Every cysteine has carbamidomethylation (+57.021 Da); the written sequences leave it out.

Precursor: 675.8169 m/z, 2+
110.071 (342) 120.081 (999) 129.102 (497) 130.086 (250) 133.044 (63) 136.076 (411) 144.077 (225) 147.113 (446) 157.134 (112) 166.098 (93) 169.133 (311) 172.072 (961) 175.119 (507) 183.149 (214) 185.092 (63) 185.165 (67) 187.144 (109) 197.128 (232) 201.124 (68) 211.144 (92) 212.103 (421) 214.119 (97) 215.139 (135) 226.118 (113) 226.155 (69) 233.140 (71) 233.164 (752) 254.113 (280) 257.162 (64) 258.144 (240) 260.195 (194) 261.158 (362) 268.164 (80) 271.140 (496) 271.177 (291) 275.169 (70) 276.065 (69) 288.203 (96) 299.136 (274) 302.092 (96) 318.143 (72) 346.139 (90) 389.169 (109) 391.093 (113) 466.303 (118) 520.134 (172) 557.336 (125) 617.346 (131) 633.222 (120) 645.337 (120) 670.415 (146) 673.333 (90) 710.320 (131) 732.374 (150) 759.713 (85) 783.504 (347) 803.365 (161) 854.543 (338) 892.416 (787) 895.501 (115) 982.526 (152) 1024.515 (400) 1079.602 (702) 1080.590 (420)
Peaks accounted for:
- y1 +K, 147.113
- y2 +L, 260.195
- y5 +DEL, 617.346
- y6 +D, 732.374
- y7 +C, 892.416
- b3 +[Gln->pyro-Glu]-QYA, 346.139
- y1-H2O, 129.102
- y1-NH3, 130.086
- a3, 318.143
- Imm-Y, 136.076
Candidate: [Gln->pyro-Glu]-QYALCDDELLK, 0.99
Modifications: cyclisation to pyroglutamate on the N-terminus | Monoisotopic mass: 1349.6173 Da | Precursor mass error: +1.4 ppm | Bond coverage: 6 of 10 | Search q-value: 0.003 | Protein's organism: Apis mellifera | Measured neutral mass: 1349.619 Da | Order not shown by the fragments: Q1-A3, D7-L9

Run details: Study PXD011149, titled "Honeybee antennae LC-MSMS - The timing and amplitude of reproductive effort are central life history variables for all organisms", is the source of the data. Taxon: Apis mellifera. Peptides were generated by digestion with trypsin. Instrument of acquisition: Q Exactive.